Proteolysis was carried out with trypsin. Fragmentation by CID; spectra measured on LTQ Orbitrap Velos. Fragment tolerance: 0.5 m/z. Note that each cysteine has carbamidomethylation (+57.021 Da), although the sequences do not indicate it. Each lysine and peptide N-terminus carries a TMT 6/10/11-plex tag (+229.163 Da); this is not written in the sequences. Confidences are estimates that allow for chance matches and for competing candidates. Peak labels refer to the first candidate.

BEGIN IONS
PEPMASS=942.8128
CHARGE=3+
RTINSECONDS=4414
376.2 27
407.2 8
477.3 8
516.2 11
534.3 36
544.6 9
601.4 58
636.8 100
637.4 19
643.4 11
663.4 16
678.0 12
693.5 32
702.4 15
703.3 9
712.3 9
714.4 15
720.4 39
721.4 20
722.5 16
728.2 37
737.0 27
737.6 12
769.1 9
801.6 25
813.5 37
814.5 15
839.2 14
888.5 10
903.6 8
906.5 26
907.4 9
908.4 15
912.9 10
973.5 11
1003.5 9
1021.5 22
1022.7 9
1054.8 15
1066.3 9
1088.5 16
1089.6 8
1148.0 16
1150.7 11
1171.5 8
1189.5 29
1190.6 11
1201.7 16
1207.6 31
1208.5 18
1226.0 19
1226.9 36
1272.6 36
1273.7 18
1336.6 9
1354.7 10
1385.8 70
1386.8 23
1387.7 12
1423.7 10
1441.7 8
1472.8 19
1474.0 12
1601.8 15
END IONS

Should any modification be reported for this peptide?
None to report.

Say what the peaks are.
y1 = 376.2, b6^2+ = 407.2, y2 = 477.3, y3 = 534.3, b9^2+ = 601.4, b4 = 643.4, y4 = 663.4, y11^2+ = 678.0, b11^2+ = 693.5, y5-H2O = 702.4, y5-H2O 13C = 703.3, y12-H2O^2+ = 712.3, b5 = 714.4, y5 = 720.4, b12-H2O^2+ = 728.2, b12^2+ = 737.0, b13-H2O^2+ = 801.6, b6 or y14^2+ = 813.5, b14^2+ = 839.2, y7-H2O = 888.5, b15^2+ = 903.6, y7 = 906.5, y7 13C = 907.4, b7 = 973.5, y8-H2O = 1003.5, y8 = 1021.5, b8 = 1088.5, b8 13C = 1089.6, b9 = 1201.7, y10 = 1207.6, y10 13C = 1208.5, b22^2+ = 1226.0, b10 = 1272.6, b10 13C = 1273.7, y11-H2O = 1336.6, y11 = 1354.7, b11 = 1385.8, b11 13C = 1386.8, y12-H2O = 1423.7, y12 = 1441.7, b12 = 1472.8, b12 13C = 1474.0

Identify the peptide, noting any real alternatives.
1. ALTQAVCDLALSFGEDGEGEGTK: confident, 99%

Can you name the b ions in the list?
b4, b5, b6, b7, b8, b9, b10, b11, b12, b14, b15 and b22.